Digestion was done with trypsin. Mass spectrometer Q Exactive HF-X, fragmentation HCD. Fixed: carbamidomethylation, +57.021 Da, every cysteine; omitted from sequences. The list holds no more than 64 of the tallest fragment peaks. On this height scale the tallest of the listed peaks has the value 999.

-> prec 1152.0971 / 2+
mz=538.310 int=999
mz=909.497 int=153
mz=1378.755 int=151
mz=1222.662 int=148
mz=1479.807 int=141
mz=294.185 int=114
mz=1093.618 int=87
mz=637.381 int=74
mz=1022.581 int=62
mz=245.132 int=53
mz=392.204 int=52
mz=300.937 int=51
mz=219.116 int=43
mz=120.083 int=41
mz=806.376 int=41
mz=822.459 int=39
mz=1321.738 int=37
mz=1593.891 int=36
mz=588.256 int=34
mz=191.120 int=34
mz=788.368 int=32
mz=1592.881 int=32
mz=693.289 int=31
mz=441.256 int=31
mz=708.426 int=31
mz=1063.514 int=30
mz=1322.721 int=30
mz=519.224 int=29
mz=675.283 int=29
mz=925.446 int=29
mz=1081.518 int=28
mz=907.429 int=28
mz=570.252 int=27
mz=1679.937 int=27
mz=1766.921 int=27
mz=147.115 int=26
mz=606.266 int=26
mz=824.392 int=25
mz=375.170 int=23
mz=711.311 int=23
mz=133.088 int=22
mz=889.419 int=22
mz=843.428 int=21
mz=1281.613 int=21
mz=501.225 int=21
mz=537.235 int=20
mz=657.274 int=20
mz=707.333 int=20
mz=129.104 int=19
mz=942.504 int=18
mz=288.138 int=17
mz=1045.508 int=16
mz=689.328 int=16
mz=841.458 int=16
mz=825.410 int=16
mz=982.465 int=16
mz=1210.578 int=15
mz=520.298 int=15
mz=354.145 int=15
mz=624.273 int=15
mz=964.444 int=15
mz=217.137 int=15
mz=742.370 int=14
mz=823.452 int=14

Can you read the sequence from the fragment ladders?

Neutral mass 2302.180 Da (precursor m/z 1152.0971, 2+).

The y series is read from the C-terminus and starts from water plus a proton (19.018):
y1 147.115: +128.097 = K
y2 294.185: +147.070 = F
y3 441.256: +147.071 = F
y4 538.310: +97.054 = P
y5 637.381: +99.071 = V
y7 822.459: +185.078 = perhaps A + N, or G + Q (order unknown)
y8 909.497: +87.038 = S
y9 1022.581: +113.084 = L/I
y10 1093.618: +71.037 = A
y11 1222.662: +129.044 = E
y12 1321.738: +99.076 = V
y13 1378.755: +57.017 = G
y14 1479.807: +101.052 = T
y15 1592.881: +113.074 = L/I
Remainder from the last y ion to MH+: 710.31 = a gap that this step does not resolve

b series, N-terminal end first, starting from the mass of a proton (1.007):
b2 219.116: +218.109 = perhaps A + F (order unknown)
b ion 537.235: +318.119 = a gap that this step does not resolve
b ion 624.273: +87.038 = S
b ion 711.311: +87.038 = S
b ion 824.392: +113.081 = L/I
b ion 925.446: +101.054 = T
b ion 982.465: +57.019 = G
b ion 1210.578: +228.113 = perhaps D + L/I, or E + V, or M + P (order unknown)
b ion 1281.613: +71.035 = A

That gives <gap 218.109><gap 318.119>SSLTGVEALS<gap 185.078>VPFFK; these steps do not settle the rest. Any L could be I.

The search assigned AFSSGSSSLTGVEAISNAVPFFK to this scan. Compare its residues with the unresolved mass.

218.109 = AF (calculated 218.106)
318.119 = SSGS (calculated 318.118)
185.078 = NA (calculated 185.080)
The peptide's calculated mass is 2302.148 Da.

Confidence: 99%
Fragment matches: {"147.115": "y1", "294.185": "y2", "441.256": "y3", "538.310": "y4", "637.381": "y5", "822.459": "y7", "909.497": "y8", "1022.581": "y9", "1093.618": "y10", "1222.662": "y11", "1321.738": "y12", "1378.755": "y13", "1479.807": "y14", "1592.881": "y15", "1679.937": "y16", "219.116": "b2", "537.235": "b6", "624.273": "b7", "711.311": "b8", "824.392": "b9", "925.446": "b10", "982.465": "b11", "1210.578": "b13", "1281.613": "b14", "129.104": "y1-H2O", "520.298": "y4-H2O", "288.138": "b3-H2O", "375.170": "b4-H2O", "519.224": "b6-H2O", "606.266": "b7-H2O", "693.289": "b8-H2O", "806.376": "b9-H2O", "907.429": "b10-H2O", "964.444": "b11-H2O", "1063.514": "b12-H2O", "191.120": "a2", "217.137": "int(PF-CO)", "245.132": "int(PF)", "392.204": "int(PFF)", "120.083": "immonium F", "1593.891": "y15 iso1"}